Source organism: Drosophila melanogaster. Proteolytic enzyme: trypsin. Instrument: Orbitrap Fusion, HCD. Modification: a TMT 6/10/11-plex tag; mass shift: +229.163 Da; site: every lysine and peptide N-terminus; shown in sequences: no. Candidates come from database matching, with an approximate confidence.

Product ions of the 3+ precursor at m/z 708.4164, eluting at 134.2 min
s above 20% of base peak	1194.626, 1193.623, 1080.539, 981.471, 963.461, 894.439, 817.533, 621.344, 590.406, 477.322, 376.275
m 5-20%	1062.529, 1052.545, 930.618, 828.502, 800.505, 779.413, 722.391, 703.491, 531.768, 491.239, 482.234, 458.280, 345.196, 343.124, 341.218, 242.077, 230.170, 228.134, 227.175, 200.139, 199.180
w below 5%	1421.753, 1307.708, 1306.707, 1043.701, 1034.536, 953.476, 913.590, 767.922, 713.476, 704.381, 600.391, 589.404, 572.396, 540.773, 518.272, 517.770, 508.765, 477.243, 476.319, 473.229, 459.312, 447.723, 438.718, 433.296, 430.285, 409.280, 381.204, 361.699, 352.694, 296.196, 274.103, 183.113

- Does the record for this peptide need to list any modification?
  No.

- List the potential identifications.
  DIYTGDSVLINIITK, high, 99%

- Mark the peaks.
  199.180 int(LI-CO)
200.139 int(IN-CO)
227.175 int(LI)
228.134 int(IN)
230.170 cleaved tag
274.103 int(TGD)
341.218 int(LIN)
345.196 b1
376.275 y1
430.285 a2
458.280 b2
459.312 y2-H2O
477.322 y2
572.396 y3-H2O
590.406 y3
621.344 b3
703.491 y4
704.381 b4-H2O
722.391 b4
779.413 b5
800.505 y5-NH3
817.533 y5
894.439 b6
913.590 y6-NH3
930.618 y6
953.476 a7
963.461 b7-H2O
981.471 b7
1043.701 y7
1052.545 a8
1062.529 b8-H2O
1080.539 b8
1193.623 b9
1194.626 b9 isotope
1306.707 b10
1307.708 b10 isotope

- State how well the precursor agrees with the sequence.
  A theoretical m/z of 708.4170 puts the error at -0.8 ppm.

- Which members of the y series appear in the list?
  y1, y2, y3, y4, y5, y6 and y7.